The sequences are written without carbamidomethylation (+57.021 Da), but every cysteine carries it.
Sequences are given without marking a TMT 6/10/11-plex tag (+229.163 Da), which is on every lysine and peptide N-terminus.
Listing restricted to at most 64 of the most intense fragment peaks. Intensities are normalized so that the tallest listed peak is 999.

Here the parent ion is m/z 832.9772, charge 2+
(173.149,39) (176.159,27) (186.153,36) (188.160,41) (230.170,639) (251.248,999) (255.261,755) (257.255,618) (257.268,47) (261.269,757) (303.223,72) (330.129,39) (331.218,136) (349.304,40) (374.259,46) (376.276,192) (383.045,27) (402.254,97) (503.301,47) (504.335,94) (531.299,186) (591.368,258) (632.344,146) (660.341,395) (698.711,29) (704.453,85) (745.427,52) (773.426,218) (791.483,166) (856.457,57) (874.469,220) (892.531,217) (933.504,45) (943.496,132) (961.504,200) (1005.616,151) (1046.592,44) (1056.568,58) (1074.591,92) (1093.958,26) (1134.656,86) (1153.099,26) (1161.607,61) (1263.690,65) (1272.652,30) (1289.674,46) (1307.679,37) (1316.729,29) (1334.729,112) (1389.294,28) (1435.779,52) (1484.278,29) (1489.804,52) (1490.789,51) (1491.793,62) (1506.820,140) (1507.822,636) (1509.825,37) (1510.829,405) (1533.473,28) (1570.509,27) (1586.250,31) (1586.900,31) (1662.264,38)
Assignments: [(376.276, "y1 +K"), (504.335, "y2 +Q"), (591.368, "y3 +S"), (704.453, "y4 +L"), (791.483, "y5 +S"), (892.531, "y6 +T"), (1005.616, "y7 +L"), (1134.656, "y8 +E"), (1263.690, "y9 +E"), (632.344, "y9²⁺"), (1334.729, "y10 +A"), (331.218, "b1 +T"), (402.254, "b2 +A"), (531.299, "b3 +E"), (660.341, "b4 +E"), (773.426, "b5 +L"), (874.469, "b6 +T"), (961.504, "b7 +S"), (1074.591, "b8 +L"), (1161.607, "b9 +S"), (1289.674, "b10 +Q"), (1316.729, "y10-H2O"), (856.457, "b6-H2O"), (943.496, "b7-H2O"), (1056.568, "b8-H2O"), (1272.652, "b10-NH3"), (303.223, "a1"), (374.259, "a2"), (745.427, "a5"), (933.504, "a7"), (1046.592, "a8"), (330.129, "internal AEE"), (230.170, "tag ion")]
Matches:
#1 TAEELTSLSQK | 0.99
PTMs: only the fixed ones | Molecular formula: C66[13C]8H127N15[15N]2O25 | Calculated monoisotopic mass: 1663.9398 Da | Precursor mass error: +0.0 ppm | Share of listed intensity explained: 46% | Cleavages seen: 10 of 10 | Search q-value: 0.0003

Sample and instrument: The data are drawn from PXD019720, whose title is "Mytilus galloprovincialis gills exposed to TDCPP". This sample is of Mytilus galloprovincialis origin. For digestion, trypsin was used. The mass spectrometer was LTQ Orbitrap Elite.